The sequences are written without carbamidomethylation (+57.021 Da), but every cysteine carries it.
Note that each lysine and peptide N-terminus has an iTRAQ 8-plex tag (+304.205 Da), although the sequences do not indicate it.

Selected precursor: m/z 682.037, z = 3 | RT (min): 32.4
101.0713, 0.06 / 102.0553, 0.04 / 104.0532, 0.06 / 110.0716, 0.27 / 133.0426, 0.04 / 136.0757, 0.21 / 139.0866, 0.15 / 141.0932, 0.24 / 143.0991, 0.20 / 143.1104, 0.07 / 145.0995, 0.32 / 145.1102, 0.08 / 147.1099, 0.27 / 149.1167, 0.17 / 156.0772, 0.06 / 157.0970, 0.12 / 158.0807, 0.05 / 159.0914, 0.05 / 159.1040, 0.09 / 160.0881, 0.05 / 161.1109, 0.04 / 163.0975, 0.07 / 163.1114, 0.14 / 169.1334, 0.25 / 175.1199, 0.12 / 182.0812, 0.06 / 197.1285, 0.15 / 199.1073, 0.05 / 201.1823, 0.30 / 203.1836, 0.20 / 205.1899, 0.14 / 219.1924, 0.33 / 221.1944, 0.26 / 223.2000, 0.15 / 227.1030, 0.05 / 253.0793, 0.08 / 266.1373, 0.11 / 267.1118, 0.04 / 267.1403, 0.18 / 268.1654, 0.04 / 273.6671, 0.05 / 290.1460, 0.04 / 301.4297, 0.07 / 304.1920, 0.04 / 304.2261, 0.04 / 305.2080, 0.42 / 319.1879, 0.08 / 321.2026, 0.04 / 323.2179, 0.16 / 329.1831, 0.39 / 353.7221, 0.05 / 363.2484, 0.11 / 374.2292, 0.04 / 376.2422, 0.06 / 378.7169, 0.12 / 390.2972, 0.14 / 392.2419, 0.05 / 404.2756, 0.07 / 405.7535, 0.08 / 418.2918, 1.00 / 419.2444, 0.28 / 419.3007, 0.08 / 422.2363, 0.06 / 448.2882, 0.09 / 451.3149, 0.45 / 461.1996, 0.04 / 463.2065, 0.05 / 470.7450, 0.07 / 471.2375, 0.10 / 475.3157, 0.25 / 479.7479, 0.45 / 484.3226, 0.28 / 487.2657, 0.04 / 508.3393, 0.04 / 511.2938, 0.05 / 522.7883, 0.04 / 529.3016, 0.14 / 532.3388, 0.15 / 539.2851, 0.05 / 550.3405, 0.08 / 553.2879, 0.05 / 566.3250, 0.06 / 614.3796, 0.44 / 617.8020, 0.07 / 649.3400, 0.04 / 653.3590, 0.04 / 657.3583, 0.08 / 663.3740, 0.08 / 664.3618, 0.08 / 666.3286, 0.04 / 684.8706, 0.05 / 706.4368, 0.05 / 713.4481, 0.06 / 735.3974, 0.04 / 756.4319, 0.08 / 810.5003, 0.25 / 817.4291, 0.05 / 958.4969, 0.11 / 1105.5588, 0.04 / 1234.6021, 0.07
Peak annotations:
- 101.0713: Imm-Q
- 102.0553: Imm-E
- 110.0716: Imm-H
- 136.0757: Imm-Y
- 329.1831: b3 2+
- 378.7169: b4 2+
- 392.2419: b1
- 405.7535: y4 2+
- 422.2363: b5 2+
- 451.3149: y1
- 470.7450: b6-H2O 2+
- 471.2375: b6-NH3 2+
- 479.7479: b6 2+
- 511.2938: b2-H2O
- 529.3016: b2
- 553.2879: b7 2+
- 614.3796: y2
- 617.8020: b8 2+
- 657.3583: b3
- 666.3286: b9 2+
- 713.4481: y3
- 756.4319: b4
- 810.5003: y4
- 958.4969: b6
- 1105.5588: b7
- 1234.6021: b8
Interpretation: SHQVSDFEPVYK
ID confidence: 99%
Modifications: only the fixed ones
Calculated mass: 2043.0887 Da
Backbone bonds with an ion: 11 of 11
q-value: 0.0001
Organism: Penaeus vannamei
Neutral mass: 2043.089 Da
Cleavage: one end was not made by the enzyme

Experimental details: Organism of origin: Penaeus vannamei. Conditions of this sample: material: hepatopancreas; treatment: white spot syndrome virus infection; time: 12 h post infection. Proteolysis: trypsin. Instrument | Q Exactive HF.